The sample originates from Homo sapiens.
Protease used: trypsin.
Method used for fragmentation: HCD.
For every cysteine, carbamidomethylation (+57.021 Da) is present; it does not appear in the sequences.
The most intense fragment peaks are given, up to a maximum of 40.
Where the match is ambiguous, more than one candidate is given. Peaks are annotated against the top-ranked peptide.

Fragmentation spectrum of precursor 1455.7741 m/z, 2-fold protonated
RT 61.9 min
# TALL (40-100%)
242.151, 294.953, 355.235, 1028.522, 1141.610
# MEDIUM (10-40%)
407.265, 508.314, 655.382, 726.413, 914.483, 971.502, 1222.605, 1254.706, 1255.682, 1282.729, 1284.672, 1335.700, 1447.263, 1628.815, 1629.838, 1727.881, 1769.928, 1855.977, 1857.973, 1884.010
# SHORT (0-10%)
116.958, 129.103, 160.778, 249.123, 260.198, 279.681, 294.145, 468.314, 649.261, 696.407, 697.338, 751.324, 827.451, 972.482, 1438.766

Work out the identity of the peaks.
ion	m/z
y2	260.198
y3	407.265
y4	508.314
y5	655.382
y6	726.413
y8	914.483
y9	971.502
y10	1028.522
y11	1141.610
y12	1254.706
y15	1628.815
y16	1727.881
y17	1855.977
b2	242.151
b3	355.235
b4	468.314
b6	696.407
b7	827.451
b11	1282.729
b15	1769.928
y1-H2O	129.103
parent-NH3^2+	1447.263
int FT	249.123

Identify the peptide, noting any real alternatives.
IQLINNMLDKVNEMIIGGGMAFTFLK (prob. 99%)

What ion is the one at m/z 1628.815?
m/z 1628.815 is y15: the last 15 residues (NEMIIGGGMAFTFLK), charge 1+.

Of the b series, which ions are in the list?
b2, b3, b4, b6, b7, b11 and b15.

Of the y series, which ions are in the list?
y2, y3, y4, y5, y6, y8, y9, y10, y11, y12, y15, y16 and y17.